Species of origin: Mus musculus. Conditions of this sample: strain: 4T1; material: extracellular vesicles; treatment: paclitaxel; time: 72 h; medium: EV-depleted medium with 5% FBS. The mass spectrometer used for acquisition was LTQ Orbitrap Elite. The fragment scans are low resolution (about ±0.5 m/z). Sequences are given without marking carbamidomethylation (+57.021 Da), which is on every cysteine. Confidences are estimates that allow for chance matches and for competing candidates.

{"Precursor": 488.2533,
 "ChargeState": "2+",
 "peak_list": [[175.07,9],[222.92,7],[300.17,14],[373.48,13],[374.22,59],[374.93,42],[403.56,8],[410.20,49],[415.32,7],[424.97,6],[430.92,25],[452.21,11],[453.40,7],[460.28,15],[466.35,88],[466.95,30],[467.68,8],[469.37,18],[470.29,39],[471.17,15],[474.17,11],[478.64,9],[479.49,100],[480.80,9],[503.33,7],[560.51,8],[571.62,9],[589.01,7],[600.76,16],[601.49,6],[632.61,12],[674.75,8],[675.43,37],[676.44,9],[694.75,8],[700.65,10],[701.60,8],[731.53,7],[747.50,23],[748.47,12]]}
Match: no confident match
Neutral mass: 974.492 Da